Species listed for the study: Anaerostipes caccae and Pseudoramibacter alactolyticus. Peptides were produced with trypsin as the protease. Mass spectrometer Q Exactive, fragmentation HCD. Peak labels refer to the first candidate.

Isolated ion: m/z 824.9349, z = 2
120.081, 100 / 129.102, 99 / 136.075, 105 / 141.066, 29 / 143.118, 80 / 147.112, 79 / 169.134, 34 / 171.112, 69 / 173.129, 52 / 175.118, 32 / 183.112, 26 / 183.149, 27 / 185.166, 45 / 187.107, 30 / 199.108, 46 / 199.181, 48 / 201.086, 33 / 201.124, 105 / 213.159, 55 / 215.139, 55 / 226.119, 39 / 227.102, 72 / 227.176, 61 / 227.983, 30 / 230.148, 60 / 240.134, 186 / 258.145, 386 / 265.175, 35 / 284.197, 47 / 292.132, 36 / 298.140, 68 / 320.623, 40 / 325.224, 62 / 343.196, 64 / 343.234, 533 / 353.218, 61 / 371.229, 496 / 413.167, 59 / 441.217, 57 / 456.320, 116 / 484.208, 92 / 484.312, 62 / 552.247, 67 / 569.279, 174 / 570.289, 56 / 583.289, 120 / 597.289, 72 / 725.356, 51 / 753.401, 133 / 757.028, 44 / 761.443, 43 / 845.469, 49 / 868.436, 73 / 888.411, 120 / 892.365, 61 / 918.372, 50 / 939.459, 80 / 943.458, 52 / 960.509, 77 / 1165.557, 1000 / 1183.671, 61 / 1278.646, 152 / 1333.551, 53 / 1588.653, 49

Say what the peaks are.
129.10,y(1)-H2O
136.08,immonium Y
143.12,internal GI-CO
147.11,y(1)
171.11,internal GI
173.13,a(2)
183.11,b(2)-H2O
199.11,internal PE-CO
199.18,internal II-CO
201.09,internal EA
201.12,b(2)
227.10,internal PE
227.18,internal II
230.15,a(3)
240.13,b(3)-H2O
258.15,b(3)
284.20,internal GII
292.13,internal QY
298.14,internal PEA
343.23,a(4)
353.22,b(4)-H2O
371.23,b(4)
413.17,internal PEAD
441.22,y(3)
456.32,a(5)
484.21,internal PEADA
484.31,b(5)
552.25,y(4)-NH3
569.28,y(4)
583.29,y(10)++
597.29,internal PEADAI
753.40,y(6)
868.44,y(7)
939.46,y(8)
1165.56,y(10)
1278.65,y(11)

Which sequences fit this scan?
LSGIIPEADAIQYMK
ID confidence: 0.99
Other possibilities: n/a

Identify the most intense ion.
The peak at m/z 1165.557 belongs to y(10), i.e. the last 10 residues (PEADAIQYMK), charge 1+.

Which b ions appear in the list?
b2, b3, b4 and b5.

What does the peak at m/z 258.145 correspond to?
m/z 258.145 corresponds to b(3), i.e. the first 3 residues (LSG), charge 1+.

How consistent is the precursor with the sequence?
Referenced to the computed m/z of 824.9344, the error is +0.6 ppm.